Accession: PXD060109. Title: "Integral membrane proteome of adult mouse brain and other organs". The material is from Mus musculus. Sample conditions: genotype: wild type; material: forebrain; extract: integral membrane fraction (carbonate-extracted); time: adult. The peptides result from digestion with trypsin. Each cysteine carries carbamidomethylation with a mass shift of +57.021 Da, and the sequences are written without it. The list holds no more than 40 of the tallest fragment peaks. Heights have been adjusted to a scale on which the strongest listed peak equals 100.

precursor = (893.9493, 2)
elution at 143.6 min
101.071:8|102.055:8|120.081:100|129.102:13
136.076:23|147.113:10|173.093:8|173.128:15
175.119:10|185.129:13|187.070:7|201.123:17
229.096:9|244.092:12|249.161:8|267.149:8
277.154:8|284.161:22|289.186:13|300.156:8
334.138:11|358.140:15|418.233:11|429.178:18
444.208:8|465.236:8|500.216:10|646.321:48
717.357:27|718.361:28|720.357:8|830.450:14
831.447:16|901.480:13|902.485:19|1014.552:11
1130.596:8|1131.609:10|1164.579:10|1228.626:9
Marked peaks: 147.113 = y1 +K | 1014.552 = y8 | 1228.626 = y10 +DV | 173.093 = b2 +TA | 129.102 = y1-H2O | 277.154 = y2-NH3 | 244.092 = int AGD | 120.081 = imm. F
Candidate sequences:
1) TAGDTLDVFTMIDIFK (90%)
Theoretical neutral mass: 1785.8859 Da; Share of listed intensity explained: 28%; From protein: Neuronal membrane glycoprotein M6-a (Gpm6a, P35802); Residues: 67-82; Taxon: Mus musculus; Neutral mass: 1785.884 Da; Stretches of unproven order: T1-A2, G3-L6, D7-V8, F9-F15
Further peaks fit a co-eluting peptide: TSLYLASSASAEFFADIALAPMEAAK/3 at m/z 892.45, with 289.186 = y3 | 465.236 = b4 | 646.321 = y6 | 717.357 = y7 | 901.480 = y9